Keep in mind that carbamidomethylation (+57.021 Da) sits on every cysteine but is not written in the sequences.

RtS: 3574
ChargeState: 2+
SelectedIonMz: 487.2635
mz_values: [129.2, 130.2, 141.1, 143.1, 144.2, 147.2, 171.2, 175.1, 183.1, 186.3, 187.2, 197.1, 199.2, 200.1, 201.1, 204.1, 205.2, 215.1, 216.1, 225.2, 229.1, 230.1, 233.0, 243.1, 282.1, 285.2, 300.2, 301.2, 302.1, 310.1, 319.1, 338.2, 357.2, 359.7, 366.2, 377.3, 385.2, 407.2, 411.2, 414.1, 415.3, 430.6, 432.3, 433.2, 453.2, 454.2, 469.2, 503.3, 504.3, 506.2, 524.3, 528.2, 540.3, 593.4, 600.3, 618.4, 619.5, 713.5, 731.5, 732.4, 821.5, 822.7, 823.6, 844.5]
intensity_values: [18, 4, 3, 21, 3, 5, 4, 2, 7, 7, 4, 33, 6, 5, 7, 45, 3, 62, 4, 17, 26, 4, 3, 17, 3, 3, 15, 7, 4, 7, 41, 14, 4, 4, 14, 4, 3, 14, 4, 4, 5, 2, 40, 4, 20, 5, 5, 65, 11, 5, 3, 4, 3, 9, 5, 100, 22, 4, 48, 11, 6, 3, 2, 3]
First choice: ELLDALDGK
Probability: 99%
Other possibilities: none found
Backbone bonds with an ion: 8 of 8
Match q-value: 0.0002
Protein match: Trigger factor (tig, A9W5F4)
Residues: 299-307
Precursor neutral mass: 972.512 Da
Fragment ions:
| m/z | ion |
|---|---|
| 147.2 | y1 |
| 204.1 | y2 |
| 319.1 | y3 |
| 432.3 | y4 |
| 503.3 | y5 |
| 618.4 | y6 |
| 731.5 | y7 |
| 366.2 | y7^2 |
| 844.5 | y8 |
| 243.1 | b2 |
| 415.3 | y4-NH3 |
| 600.3 | y6-H2O |
| 225.2 | b2-H2O |
| 338.2 | b3-H2O |
| 453.2 | b4-H2O |
| 524.3 | b5-H2O |
| 215.1 | a2 |
| 433.2 | y4 isotope |
| 454.2 | b4-H2O isotope |
| 504.3 | y5 isotope |
| 619.5 | y6 isotope |
| 732.4 | y7 isotope |

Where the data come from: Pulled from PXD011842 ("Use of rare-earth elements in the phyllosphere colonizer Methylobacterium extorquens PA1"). Sample organism: Methylorubrum extorquens PA1. Experimental condition: strain: PA1; material: bacterial cells. Proteins were cut into peptides with trypsin. The peptide ions were fragmented by HCD; the mass spectrometer was Orbitrap Fusion. The fragment scans are low resolution (about ±0.5 m/z).